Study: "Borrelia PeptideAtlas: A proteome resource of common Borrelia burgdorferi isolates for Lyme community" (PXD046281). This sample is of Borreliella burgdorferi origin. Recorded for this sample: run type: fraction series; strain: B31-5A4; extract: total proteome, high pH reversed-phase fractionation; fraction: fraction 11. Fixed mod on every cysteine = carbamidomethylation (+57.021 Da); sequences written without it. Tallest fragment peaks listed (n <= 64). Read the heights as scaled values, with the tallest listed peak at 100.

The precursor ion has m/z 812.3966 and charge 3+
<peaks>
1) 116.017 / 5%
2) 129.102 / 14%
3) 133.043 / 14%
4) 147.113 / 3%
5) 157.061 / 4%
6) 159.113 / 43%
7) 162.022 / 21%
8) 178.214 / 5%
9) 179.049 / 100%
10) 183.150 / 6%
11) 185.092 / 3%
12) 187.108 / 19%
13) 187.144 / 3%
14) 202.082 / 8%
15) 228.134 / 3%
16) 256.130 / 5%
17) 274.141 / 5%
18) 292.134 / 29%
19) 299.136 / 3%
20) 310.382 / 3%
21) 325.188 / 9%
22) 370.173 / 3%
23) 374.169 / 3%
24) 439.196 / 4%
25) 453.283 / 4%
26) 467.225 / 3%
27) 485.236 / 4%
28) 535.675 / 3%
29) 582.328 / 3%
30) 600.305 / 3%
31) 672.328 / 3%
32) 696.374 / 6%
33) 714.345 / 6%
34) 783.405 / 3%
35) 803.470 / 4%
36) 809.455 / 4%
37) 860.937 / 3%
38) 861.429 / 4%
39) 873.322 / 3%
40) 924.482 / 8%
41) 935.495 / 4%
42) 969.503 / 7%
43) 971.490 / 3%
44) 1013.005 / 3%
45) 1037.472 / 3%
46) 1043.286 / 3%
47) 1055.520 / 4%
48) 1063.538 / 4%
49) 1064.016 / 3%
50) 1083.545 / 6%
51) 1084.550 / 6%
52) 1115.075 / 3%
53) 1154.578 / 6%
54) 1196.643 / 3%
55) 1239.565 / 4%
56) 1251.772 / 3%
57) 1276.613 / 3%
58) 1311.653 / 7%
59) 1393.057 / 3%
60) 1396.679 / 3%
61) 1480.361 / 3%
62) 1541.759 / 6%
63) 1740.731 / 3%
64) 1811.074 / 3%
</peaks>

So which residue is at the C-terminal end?
C (cysteine).

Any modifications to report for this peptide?
No modifications to list.

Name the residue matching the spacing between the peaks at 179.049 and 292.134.
The gap is 113.085, which matches leucine or isoleucine (L/I), residue mass 113.084.

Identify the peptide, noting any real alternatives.
SVSNPINKENIDTEKGTNTTLC [almost certain, 99%]

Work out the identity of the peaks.
179.049 -> y1; 159.113 -> a2; 292.134 -> y2; 187.108 -> b2; 133.043 -> imm C(cam); 325.188 -> NPI internal; 202.082 -> SN internal; 1311.653 -> b12; 969.503 -> b9; 1084.550 -> b10 isotope; 1541.759 -> b14; 1083.545 -> b10; 696.374 -> PINKEN internal; 274.141 -> b3; 256.130 -> b3-H2O; 1063.538 -> b20-H2O 2+; 1239.565 -> y11; 453.283 -> PINK internal; 485.236 -> b5; 467.225 -> b5-H2O; 299.136 -> SNP internal; 582.328 -> PINKE internal; 374.169 -> GTNT internal; 370.173 -> b4-H2O; 971.490 -> b18 2+; 228.134 -> IN internal; 1013.005 -> b19-H2O 2+; 1196.643 -> b11; 1064.016 -> b20-NH3 2+

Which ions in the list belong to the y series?
y1, y2 and y11.